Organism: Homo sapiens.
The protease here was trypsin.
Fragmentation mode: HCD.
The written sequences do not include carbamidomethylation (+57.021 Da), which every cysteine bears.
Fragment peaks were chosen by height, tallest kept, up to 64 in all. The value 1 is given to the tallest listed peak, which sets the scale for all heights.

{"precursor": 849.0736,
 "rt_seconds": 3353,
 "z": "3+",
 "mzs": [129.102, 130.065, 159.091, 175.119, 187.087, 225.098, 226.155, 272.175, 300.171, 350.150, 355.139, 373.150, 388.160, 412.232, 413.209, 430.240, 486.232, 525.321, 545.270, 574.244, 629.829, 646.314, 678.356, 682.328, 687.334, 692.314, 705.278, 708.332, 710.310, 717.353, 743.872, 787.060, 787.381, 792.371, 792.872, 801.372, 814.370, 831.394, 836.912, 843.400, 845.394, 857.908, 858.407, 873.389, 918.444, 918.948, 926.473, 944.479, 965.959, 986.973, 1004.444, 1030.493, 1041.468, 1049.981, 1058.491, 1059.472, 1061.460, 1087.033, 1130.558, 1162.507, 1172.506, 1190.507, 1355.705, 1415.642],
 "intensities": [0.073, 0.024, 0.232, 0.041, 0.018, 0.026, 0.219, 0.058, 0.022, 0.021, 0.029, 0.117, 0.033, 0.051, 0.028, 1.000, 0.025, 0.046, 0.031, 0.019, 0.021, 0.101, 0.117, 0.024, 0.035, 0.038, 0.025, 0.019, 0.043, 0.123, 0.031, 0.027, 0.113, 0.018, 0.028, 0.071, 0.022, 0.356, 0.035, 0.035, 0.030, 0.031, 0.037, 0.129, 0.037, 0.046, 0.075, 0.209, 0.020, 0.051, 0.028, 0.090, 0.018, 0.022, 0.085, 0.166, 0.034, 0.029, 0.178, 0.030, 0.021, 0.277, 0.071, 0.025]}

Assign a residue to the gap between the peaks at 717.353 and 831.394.
The interval measures 114.041 and matches asparagine (N), residue mass 114.043.

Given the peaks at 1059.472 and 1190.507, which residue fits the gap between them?
Taking the difference yields 131.035, in agreement with methionine (M), residue mass 131.040.

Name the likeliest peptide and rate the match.
ADWLSHYWMPKWINATDPSAR
Estimated probability: 0.99

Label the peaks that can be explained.
y1 175.119; y4 430.240; y5 545.270; y6 646.314; y7 717.353; y8 831.394; y9 944.479; y10 1130.558; y11^2+ 629.829; y12 1355.705; y12^2+ 678.356; y13^2+ 743.872; y14^2+ 836.912; y15^2+ 918.444; y16^2+ 986.973; y17^2+ 1030.493; y18^2+ 1087.033; b3 373.150; b4 486.232; b7 873.389; b8 1059.472; b9 1190.507; b11 1415.642; b11^2+ 708.332; b12^2+ 801.372; b13^2+ 857.908; b17^2+ 1058.491; y4-18 412.232; y4-17 413.209; y8-17 814.370; y9-18 926.473; b3-18 355.139; b6-18 692.314; b9-18 1172.506; b12-18^2+ 792.371; b17-17^2+ 1049.981; a7 845.394; a9 1162.507; prec-17^3+ 843.400; SH internal 225.098; PK internal 226.155; WL-28 internal 272.175; WL internal 300.171; YW internal 350.150; SHY internal 388.160; PKWI internal 525.321; SHYW internal 574.244; Imm-W 159.091; b12-18^2+ 13C 792.872; b13^2+ 13C 858.407; y15^2+ 13C 918.948